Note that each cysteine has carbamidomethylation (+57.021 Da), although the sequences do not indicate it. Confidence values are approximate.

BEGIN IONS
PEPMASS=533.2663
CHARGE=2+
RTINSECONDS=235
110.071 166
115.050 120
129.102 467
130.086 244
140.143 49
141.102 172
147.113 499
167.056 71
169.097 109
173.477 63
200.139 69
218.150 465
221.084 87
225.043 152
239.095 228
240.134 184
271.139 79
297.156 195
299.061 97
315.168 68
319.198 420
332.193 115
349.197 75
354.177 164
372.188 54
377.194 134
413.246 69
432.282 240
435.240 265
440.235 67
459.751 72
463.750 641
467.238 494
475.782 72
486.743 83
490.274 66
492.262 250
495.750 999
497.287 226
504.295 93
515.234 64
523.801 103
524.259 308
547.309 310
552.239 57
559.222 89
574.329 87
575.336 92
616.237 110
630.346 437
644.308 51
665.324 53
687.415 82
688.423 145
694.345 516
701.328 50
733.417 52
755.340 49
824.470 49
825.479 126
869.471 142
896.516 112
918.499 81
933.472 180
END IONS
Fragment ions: [(147.113, "y1"), (218.150, "y2"), (319.198, "y3"), (432.282, "y4"), (547.309, "y5"), (694.345, "y6"), (372.188, "b2"), (129.102, "y1-H2O"), (130.086, "y1-NH3"), (200.139, "y2-H2O"), (630.346, "y6-CH4SO"), (354.177, "b2-H2O"), (616.237, "b4-H2O"), (524.259, "precursor-H2O 2+")]
Assignment: EK[GG]M[Oxidation]DLTAK (prob. 0.99)
Mods: a diglycine remnant of ubiquitin on K2 and oxidation on M3; Elemental formula: C43H76N12O17S; Calculated mass: 1064.5172 Da; Bond coverage: 6 of 7; Source protein: Malate dehydrogenase, cytoplasmic (Mdh1, P14152); Position in protein: 311-318; Species: Mus musculus; Precursor neutral mass: 1064.518 Da; Residues the ladder does not order: E1-K2

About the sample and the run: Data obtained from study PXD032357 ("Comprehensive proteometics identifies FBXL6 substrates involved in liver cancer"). The material is from Mus musculus. Digested with trypsin. Data were collected with HCD fragmentation on Orbitrap Fusion.